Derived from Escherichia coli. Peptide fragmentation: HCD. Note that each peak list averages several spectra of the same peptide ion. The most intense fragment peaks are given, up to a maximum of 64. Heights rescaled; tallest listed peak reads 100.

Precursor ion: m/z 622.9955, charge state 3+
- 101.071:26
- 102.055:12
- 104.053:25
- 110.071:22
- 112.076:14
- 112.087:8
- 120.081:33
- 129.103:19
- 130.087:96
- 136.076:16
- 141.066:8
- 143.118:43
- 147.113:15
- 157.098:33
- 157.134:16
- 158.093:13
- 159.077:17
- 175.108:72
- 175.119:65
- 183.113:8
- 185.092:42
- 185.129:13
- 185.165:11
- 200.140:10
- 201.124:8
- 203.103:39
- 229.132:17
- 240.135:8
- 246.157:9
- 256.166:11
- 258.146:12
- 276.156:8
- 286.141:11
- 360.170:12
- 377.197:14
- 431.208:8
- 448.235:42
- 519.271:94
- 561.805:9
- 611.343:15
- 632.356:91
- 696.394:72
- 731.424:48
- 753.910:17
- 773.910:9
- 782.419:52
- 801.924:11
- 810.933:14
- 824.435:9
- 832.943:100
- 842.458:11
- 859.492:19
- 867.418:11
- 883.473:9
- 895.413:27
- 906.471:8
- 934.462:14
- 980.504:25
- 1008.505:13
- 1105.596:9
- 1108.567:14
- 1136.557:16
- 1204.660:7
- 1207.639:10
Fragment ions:
y1 +R: 175.12
y2 +A: 246.16
y3 +M: 377.20
y4 +A: 448.24
y5 +A: 519.27
y6 +L: 632.36
y7 +V: 731.42
y15++: 753.91
y16++ +G: 782.42
y17++ +T: 832.94
y18++ +T: 883.47
b2 +TT: 203.10
b10: 895.41
b11 +L: 1008.51
b12 +Q: 1136.56
y1-NH3: 158.09
y2-NH3: 229.13
y3-NH3: 360.17
y4-NH3: 431.21
y8-NH3: 842.46
y16-NH3++: 773.91
y17-NH3++: 824.44
b2-H2O: 185.09
b3-H2O: 286.14
a2: 175.11
a3: 276.16
a10: 867.42
a11: 980.50
a12: 1108.57
internal-TG-H2O: 141.07
internal-LA-CO: 157.13
internal-TG: 159.08
internal-LA: 185.13
internal-LAA: 256.17
imm. Q: 101.07
imm. M: 104.05
imm. R-NH3: 112.09
Best match: TTTGDGIVAGLQVLAAMAR + a sodium ion in place of a proton (+21.982 Da) (site open) (very strong)